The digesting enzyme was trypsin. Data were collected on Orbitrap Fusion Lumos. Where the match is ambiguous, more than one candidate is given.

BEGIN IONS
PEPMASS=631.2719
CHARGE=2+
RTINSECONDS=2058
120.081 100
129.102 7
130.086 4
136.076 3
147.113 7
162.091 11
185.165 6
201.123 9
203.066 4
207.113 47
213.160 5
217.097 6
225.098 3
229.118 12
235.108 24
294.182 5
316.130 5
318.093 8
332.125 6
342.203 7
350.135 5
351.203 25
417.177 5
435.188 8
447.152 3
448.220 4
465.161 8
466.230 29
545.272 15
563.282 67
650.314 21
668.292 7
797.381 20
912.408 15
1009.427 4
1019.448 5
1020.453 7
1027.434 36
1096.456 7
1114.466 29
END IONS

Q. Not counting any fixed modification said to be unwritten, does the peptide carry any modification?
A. Yes, as follows: deamidation on N8.

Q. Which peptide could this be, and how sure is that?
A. FSDDFSPN[Deamidated]GFK
Confidence: near certain
Not ruled out: none close

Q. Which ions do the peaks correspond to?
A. imm. F 120.081, y1-H2O 129.102, y1-NH3 130.086, y1 147.113, internal-SD 203.066, a2 207.113, b2-H2O 217.097, b2 235.108, y2 294.182, internal-SDD 318.093, b3-H2O 332.125, b3 350.135, y3 351.203, internal-PN[Deamidated]GF 417.177, b4-H2O 447.152, y4-H2O 448.220, b4 465.161, y4 466.230, y5 563.282, y6 650.314, y7 797.381, y8 912.408, y9-H2O 1009.427, y9 1027.434, y10-H2O 1096.456, y10 1114.466

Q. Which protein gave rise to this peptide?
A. Type I phosphodiesterase/nucleotide pyrophosphatase (Fjoh_0023, A5FP14), residues 41 to 51.